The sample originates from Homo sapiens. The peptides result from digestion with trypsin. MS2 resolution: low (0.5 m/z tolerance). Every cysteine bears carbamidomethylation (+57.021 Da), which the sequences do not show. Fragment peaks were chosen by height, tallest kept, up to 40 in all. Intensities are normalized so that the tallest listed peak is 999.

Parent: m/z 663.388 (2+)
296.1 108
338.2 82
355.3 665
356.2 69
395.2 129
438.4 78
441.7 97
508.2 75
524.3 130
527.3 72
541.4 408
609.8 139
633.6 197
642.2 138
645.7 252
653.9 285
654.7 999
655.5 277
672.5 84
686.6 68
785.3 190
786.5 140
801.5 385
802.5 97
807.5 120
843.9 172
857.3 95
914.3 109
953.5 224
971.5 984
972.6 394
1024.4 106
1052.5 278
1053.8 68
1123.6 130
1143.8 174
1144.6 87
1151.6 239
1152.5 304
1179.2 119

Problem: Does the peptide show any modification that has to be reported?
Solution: Yes. Modification(s): an acetaldehyde adduct on the N-terminus.

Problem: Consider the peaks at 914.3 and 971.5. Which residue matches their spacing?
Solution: The interval measures 57.2 and matches glycine (G), residue mass 57.0.

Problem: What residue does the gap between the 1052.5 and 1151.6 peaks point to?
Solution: The gap is 99.1, which matches valine (V), residue mass 99.1.

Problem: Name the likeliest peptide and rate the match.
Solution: [+26.0157]-RGDGLFLPAVVR
Match probability: 0.85

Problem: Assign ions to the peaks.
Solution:
b3-NH3 338.2
b3 or y3-H2O 355.3
b4-NH3 395.2
b8^2 441.7
b5-NH3 508.2
y5-NH3 524.3
b10^2 527.3
y5 541.4
precursor-H2O^2 654.7
b6 672.5
b7 785.3
y7 801.5
y7 iso1 802.5
y8 914.3
b9 953.5
y9 971.5
y9 iso1 972.6
b10 1052.5
y11 1143.8
y11 iso1 1144.6
b11 1151.6

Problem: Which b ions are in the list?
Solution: b6, b7, b8, b9, b10 and b11.

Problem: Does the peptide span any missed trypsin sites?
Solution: 1: after R1.